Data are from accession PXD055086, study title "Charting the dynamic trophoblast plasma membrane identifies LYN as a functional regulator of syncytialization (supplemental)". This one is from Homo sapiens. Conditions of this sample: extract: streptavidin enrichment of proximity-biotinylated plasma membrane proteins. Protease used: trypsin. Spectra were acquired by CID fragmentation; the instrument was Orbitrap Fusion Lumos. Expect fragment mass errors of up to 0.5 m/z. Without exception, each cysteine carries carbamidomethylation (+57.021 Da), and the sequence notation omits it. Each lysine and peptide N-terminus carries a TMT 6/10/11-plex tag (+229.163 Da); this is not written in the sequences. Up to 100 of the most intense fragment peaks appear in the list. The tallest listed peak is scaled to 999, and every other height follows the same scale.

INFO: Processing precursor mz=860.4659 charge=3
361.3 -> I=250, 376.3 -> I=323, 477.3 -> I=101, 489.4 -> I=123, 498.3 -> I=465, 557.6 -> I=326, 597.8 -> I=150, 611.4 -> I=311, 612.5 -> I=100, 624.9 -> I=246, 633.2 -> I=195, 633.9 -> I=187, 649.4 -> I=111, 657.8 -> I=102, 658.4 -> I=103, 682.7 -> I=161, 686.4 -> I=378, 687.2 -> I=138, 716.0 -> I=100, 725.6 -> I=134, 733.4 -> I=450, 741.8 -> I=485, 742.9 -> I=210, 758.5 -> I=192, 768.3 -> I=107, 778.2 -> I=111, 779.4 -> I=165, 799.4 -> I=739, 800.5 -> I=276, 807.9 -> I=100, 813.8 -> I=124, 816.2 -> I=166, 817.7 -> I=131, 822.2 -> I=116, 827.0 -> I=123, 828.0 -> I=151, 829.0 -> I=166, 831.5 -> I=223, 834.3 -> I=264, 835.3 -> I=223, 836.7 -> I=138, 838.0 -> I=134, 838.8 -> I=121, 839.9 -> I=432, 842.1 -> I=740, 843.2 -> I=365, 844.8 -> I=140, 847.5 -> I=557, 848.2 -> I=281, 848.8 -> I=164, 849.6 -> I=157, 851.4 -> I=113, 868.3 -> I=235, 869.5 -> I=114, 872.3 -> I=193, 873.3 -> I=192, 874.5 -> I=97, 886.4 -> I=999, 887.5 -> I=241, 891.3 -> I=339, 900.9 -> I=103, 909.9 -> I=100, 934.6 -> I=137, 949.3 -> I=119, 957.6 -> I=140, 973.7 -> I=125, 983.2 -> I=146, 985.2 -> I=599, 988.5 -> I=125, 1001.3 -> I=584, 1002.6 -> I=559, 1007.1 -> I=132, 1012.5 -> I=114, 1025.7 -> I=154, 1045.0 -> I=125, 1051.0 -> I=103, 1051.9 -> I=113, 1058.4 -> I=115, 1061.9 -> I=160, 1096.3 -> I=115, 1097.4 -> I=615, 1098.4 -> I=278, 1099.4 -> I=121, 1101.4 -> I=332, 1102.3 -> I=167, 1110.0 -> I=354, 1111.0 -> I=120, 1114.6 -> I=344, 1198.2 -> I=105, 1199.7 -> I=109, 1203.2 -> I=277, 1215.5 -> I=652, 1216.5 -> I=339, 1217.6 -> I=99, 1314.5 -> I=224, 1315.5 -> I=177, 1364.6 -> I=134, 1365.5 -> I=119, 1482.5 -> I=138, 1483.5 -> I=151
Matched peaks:
m/z 361.3: y2 +WR
m/z 498.3: y3 +H
m/z 611.4: y4 +L
m/z 758.5: y5 +F
m/z 872.3: y6 +N
m/z 1001.3: y7 +E
m/z 1114.6: y8 +L
m/z 1215.5: y9 +T
m/z 1314.5: y10 +V
m/z 657.8: y10(2+)
m/z 741.8: y12(2+) +PA
m/z 847.5: y14(2+) +PN
m/z 891.3: y15(2+) +S
m/z 686.4: b4
m/z 886.4: b6 +IS
m/z 1097.4: b8 +PN
m/z 633.2: b10(2+) +PA
m/z 733.4: b12(2+) +VT
m/z 985.2: b16(2+)
m/z 1110.0: b18(2+) +LH
m/z 1203.2: b19(2+) +W
m/z 799.4: b5 or y13(2+)
m/z 612.5: y4 isotope
m/z 687.2: b4 isotope
m/z 887.5: b6 isotope
m/z 1098.4: b8 isotope
m/z 1216.5: y9 isotope
m/z 1315.5: y10 isotope
Best hit: DLVEISPNPAVTLENFLHWR
Est. probability: 0.99
Also possible: none close
Calculated monoisotopic mass: 2578.3747 Da | Precursor mass error: +0.5 ppm | Intensity explained: 46% | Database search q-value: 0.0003 | Stretches of unproven order: D1-E4, P7-N8, P9-A10